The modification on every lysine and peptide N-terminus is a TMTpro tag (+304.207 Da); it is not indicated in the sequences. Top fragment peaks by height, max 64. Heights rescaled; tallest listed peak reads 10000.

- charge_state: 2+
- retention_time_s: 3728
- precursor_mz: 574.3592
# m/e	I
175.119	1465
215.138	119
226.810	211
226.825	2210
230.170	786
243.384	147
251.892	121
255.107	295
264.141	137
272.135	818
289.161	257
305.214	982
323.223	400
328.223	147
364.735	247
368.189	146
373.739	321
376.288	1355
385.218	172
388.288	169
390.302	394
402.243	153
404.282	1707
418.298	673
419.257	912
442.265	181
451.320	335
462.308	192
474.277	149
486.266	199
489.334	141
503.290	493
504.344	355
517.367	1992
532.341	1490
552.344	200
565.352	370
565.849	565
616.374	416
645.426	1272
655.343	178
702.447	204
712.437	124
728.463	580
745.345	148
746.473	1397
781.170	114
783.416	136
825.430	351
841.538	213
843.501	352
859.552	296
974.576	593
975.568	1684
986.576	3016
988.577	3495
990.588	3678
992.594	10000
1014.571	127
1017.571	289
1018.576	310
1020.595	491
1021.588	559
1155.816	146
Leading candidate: NLLTLNR, probability 95%
Modifications: only the fixed ones; Elemental formula: C44[13C]7H91N13[15N]2O14; Precursor mass error: -0.6 ppm; Bond coverage: 6 of 6; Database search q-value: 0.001; Precursor neutral mass: 1146.704 Da
Annotated peaks: 175.119 -> y1; 289.161 -> y2; 402.243 -> y3; 503.290 -> y4; 616.374 -> y5; 419.257 -> b1; 532.341 -> b2; 645.426 -> b3; 746.473 -> b4; 859.552 -> b5; 272.135 -> y2-NH3; 385.218 -> y3-NH3; 486.266 -> y4-NH3; 712.437 -> y6-NH3; 728.463 -> b4-H2O; 841.538 -> b5-H2O; 504.344 -> a2; 565.352 -> precursor-H2O²⁺; 565.849 -> precursor-NH3²⁺; 328.223 -> int(LLT); 442.265 -> int(LTLN); 305.214 -> intact tag

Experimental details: Proteins were digested with trypsin. Instrument for these spectra: Orbitrap Fusion Lumos.